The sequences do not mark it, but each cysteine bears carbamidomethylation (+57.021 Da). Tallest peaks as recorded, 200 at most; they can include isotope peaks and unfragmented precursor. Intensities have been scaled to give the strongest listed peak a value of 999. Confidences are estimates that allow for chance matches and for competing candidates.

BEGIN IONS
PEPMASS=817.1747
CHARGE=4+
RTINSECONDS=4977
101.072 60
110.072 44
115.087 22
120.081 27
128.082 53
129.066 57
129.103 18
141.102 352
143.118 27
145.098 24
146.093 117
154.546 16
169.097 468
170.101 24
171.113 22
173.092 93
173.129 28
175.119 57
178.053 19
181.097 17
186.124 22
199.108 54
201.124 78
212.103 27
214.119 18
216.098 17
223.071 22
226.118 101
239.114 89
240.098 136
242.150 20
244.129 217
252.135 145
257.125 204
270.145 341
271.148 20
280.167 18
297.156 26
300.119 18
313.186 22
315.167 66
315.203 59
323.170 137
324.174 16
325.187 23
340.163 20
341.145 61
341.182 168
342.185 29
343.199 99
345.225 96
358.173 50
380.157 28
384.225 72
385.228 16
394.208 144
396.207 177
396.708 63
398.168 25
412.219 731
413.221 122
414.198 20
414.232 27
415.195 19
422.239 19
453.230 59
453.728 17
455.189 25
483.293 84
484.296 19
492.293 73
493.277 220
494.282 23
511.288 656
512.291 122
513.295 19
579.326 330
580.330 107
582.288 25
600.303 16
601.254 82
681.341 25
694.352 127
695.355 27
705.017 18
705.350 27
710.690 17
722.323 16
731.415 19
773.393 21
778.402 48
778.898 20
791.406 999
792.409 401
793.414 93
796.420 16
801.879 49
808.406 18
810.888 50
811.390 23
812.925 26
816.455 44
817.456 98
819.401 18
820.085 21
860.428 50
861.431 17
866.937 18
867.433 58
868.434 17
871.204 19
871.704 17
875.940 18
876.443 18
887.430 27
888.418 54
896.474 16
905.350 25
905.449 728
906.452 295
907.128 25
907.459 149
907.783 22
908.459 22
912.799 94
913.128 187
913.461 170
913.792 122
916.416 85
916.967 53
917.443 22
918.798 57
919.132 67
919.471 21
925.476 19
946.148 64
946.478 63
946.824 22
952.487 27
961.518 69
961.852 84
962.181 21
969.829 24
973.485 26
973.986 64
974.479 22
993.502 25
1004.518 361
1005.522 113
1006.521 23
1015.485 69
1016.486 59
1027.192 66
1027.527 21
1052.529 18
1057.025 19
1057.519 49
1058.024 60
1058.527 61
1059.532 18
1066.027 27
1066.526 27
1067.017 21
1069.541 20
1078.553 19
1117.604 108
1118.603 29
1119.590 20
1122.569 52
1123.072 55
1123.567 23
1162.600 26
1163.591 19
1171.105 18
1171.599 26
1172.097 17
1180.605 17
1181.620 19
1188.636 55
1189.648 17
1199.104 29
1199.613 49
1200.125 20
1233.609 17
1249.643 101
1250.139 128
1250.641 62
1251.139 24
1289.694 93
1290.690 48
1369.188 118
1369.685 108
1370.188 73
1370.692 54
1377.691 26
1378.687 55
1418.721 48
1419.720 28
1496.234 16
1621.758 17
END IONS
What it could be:
- (carb)-AETKPATAAVPTSQSVKHETALVNPDSFGIR (confidence 90%)
Mods: carbamylation on the N-terminus
Calculated mass: 3264.6739 Da
Intensity explained: 54%
Protein match: Zinc fingers and homeoboxes protein 1 (ZHX1, Q9UKY1)
Taxon: Homo sapiens
Neutral mass: 3264.670 Da
Order taken from the database: A1-T12, S13-K17
Assigned peaks:
| m/z | ion |
|---|---|
| 101.072 | imm. Q |
| 110.072 | imm. H |
| 120.081 | imm. F |
| 175.119 | y1 |
| 216.098 | a2 |
| 226.118 | internal ATA-H2O |
| 242.150 | internal AAV |
| 244.129 | internal ATA |
| 252.135 | internal PAT-H2O |
| 270.145 | internal PAT |
| 271.148 | internal PAT M+1 |
| 297.156 | internal QSV-H2O |
| 300.119 | internal PDS |
| 315.167 | internal QSV |
| 315.203 | internal SVK |
| 341.182 | internal PATA |
| 342.185 | internal PATA M+1 |
| 343.199 | internal TAAV |
| 345.225 | y3 |
| 396.207 | y7++ |
| 396.708 | y7++ M+1 |
| 412.219 | internal PATAA |
| 413.221 | internal PATAA M+1 |
| 414.198 | internal PTSQ |
| 453.230 | y8++ |
| 453.728 | y8++ M+1 |
| 492.293 | y4 |
| 511.288 | internal PATAAV |
| 512.291 | internal PATAAV M+1 |
| 513.295 | internal PATAAV M+2 |
| 579.326 | y5 |
| 580.330 | y5 M+1 |
| 600.303 | internal PTSQSV |
| 694.352 | y6 |
| 695.355 | y6 M+1 |
| 773.393 | y7-H2O |
| 778.402 | y14++ |
| 778.898 | y14++ M+1 |
| 791.406 | y7 |
| 792.409 | y7 M+1 |
| 793.414 | y7 M+2 |
| 812.925 | prec-NH3++++ |
| 888.418 | y8-NH3 |
| 905.449 | y8 |
| 906.452 | y8 M+1 |
| 907.459 | y8 M+2 |
| 908.459 | y8 M+3 |
| 925.476 | b27+++ |
| 993.502 | b29+++ |
| 1004.518 | y9 |
| 1005.522 | y9 M+1 |
| 1006.521 | y9 M+2 |
| 1117.604 | y10 |
| 1118.603 | y10 M+1 |
| 1181.620 | b12 |
| 1188.636 | y11 |
| 1189.648 | y11 M+1 |
| 1289.694 | y12 |
| 1290.690 | y12 M+1 |
| 1378.687 | b14-H2O |
| 1418.721 | y13 |
| 1419.720 | y13 M+1 |

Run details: Sample source (organism): Homo sapiens. Experimental condition: strain: U2OS; material: cells; method: Q Exactive HF. The fragmentation method was HCD.